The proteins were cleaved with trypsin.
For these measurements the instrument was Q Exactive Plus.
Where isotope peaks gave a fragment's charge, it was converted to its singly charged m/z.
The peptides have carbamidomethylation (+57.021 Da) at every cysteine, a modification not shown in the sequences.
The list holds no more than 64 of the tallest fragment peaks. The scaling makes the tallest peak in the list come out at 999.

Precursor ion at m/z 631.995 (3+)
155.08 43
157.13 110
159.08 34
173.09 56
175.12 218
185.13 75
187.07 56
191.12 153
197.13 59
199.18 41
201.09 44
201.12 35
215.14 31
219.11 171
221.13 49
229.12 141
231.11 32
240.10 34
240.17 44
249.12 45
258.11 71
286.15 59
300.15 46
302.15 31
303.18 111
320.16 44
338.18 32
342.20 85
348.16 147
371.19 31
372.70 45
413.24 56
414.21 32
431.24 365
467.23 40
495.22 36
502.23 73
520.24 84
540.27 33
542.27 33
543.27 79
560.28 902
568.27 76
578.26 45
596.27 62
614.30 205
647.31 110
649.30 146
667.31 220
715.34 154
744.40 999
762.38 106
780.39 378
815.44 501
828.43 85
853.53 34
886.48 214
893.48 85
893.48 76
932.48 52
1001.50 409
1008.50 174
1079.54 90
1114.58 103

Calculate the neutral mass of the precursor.
The calculation (m/z − 1.00728) × 3 returns 1892.963 Da.

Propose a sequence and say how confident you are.
FAEFTALLDAALAEQQR (very high)

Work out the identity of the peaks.
744.40 = y6+, 560.28 = y4+, 815.44 = y7+, 1001.50 = y9+, 780.39 = b7+, 431.24 = y3+, 667.31 = b6+, 175.12 = y1+, 886.48 = y8+, 614.30 = y5-NH3+, 1008.50 = b9+, 219.11 = b2+, 191.12 = a2+, 348.16 = b3+, 649.30 = b6-H2O+, 229.12 = internal LD, 303.18 = y2+, 157.13 = internal AL-CO, 762.38 = b7-H2O+, 1114.58 = y10+, 1079.54 = b10+, 342.20 = internal LLD, 893.48 = b8+, 568.27 = a5+, 185.13 = internal AL, 258.11 = internal EQ, 596.27 = b5+, 286.15 = y2-NH3+, 173.09 = internal TA, 187.07 = internal DA, 413.24 = internal ALLD, 221.13 = internal FT-CO, 300.15 = internal LDA, 578.26 = b5-H2O+, 249.12 = internal FT, 372.70 = y6++, 320.16 = a3+, 201.09 = internal AE, 155.08 = internal TA-H2O, 467.23 = a4+, 495.22 = b4+, 201.12 = internal LD-CO, 240.10 = internal EQ-H2O, 159.08 = internal DA-CO, 542.27 = y4-H2O+, 414.21 = y3-NH3+, 231.11 = internal FT-H2O, 371.19 = internal LDAA

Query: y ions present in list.
y1, y2, y3, y4, y6, y7, y8, y9 and y10.

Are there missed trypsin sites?
Count: 0.

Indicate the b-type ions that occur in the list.
b2, b3, b4, b5, b6, b7, b8, b9 and b10.